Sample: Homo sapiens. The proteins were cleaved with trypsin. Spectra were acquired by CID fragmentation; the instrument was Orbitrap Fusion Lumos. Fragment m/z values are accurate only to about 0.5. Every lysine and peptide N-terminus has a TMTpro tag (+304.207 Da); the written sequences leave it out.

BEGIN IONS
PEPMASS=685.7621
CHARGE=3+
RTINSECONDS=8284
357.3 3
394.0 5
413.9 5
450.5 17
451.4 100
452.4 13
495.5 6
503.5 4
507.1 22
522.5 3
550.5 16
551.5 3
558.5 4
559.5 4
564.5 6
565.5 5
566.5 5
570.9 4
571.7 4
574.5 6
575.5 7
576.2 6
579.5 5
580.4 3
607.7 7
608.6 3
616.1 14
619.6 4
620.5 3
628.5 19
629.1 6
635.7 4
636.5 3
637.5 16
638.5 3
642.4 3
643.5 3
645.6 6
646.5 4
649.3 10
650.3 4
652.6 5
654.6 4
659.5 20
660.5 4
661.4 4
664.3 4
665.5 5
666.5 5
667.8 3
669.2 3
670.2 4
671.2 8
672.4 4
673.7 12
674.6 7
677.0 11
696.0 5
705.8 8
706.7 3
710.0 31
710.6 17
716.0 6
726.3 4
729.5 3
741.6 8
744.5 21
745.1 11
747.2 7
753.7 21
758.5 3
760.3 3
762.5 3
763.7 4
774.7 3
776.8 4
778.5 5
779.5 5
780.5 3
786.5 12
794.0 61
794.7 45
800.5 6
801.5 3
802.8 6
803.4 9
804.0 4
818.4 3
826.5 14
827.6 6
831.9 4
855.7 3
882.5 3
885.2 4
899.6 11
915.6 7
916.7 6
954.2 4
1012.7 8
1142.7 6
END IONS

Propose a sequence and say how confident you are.
VGLVLLLQDYSVK
Confidence: 99%

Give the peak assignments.
  451.4 y1
  550.5 y2
  637.5 y3
  800.5 y4
  915.6 y5
  741.6 y10²⁺
  826.5 y12²⁺
  574.5 b3
  673.7 b4
  786.5 b5
  899.6 b6
  450.5 b6²⁺
  1012.7 b7
  507.1 b7²⁺
  628.5 b9²⁺
  710.0 b10²⁺
  753.7 b11²⁺
  803.4 b12²⁺
  744.5 b11-H2O²⁺
  794.0 b12-H2O²⁺
  452.4 y1 isotope
  551.5 y2 isotope
  638.5 y3 isotope
  801.5 y4 isotope